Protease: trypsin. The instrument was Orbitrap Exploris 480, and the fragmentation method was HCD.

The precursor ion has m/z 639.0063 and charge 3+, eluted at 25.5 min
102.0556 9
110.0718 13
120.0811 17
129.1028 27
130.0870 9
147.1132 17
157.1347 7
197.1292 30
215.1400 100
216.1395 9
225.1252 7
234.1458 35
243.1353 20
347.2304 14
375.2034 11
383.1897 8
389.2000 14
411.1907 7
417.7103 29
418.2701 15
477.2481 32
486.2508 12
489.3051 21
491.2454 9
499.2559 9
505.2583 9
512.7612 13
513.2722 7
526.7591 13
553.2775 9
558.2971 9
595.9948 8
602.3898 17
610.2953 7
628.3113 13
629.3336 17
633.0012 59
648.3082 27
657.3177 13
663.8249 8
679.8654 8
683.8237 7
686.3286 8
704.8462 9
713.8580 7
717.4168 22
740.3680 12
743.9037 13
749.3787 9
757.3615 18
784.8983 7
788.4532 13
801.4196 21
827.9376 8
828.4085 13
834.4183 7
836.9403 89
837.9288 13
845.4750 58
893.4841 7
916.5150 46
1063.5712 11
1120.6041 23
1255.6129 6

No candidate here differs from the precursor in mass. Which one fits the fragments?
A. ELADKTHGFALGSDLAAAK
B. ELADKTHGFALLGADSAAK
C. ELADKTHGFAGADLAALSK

Answer: C

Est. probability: 0.99
Assigned peaks: a1 102.0556; imm(H) 110.0718; imm(F) 120.0811; y1-H2O 129.1028; y1-NH3 130.0870; y1 147.1132; a2 215.1400; b2-H2O 225.1252; y2 234.1458; b2 243.1353; y3 347.2304; b7-H2O++ 389.2000; b4-H2O 411.1907; b8-H2O++ 417.7103; y4 418.2701; y5 489.3051; b9-H2O++ 491.2454; b10-H2O++ 526.7591; y17+++ 558.2971; y18+++ 595.9948; y6 602.3898; y13++ 629.3336; precursor-H2O+++ 633.0012; b13-H2O++ 648.3082; b13++ 657.3177; y14++ 679.8654; b14-H2O++ 704.8462; b14++ 713.8580; y7 717.4168; b15-H2O++ 740.3680; y15++ 743.9037; b15++ 749.3787; b16++ 784.8983; y8 788.4532; y16++ 801.4196; y17-H2O++ 827.9376; b8-H2O 834.4183; y17++ 836.9403; y9 845.4750; y18++ 893.4841; y10 916.5150; y11 1063.5712; y12 1120.6041